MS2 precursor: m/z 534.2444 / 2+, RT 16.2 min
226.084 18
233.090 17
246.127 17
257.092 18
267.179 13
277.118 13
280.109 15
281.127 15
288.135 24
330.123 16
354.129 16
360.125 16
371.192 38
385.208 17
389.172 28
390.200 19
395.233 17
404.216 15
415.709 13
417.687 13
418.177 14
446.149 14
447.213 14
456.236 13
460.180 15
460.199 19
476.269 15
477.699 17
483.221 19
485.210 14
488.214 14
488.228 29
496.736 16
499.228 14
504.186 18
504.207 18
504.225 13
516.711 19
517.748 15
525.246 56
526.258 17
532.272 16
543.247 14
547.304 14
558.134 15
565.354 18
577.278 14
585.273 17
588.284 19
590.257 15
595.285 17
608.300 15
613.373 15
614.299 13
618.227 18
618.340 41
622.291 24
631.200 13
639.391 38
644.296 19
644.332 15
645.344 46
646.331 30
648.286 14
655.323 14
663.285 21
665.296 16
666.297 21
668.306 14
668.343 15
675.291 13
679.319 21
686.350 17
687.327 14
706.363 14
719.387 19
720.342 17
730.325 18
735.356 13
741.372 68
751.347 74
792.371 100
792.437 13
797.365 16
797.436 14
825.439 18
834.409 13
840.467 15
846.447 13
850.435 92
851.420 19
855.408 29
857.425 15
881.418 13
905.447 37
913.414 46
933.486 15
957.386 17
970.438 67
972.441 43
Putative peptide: GC[Carbamidomethyl]MTAAEISK (confidence 90%)
Modified residues: carbamidomethylation on C2 | Calculated mass: 1066.4787 Da | Error: -4.2 ppm | Share of listed intensity explained: 8% | Bond coverage: 5 of 9 | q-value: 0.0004 | Taxon: Homo sapiens | Stretches of unproven order: G1-C2, E7-K10
Peaks accounted for:
476.269	y4+
547.304	y5+
618.340	y6+
719.387	y7+
850.435	y8+

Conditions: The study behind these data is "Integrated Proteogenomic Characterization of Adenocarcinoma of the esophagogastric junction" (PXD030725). The sample originates from Homo sapiens. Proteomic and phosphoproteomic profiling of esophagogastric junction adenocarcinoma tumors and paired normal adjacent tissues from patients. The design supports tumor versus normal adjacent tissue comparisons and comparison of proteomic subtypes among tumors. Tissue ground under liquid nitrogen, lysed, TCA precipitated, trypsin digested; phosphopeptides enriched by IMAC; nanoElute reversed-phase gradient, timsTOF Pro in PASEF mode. Digest: trypsin.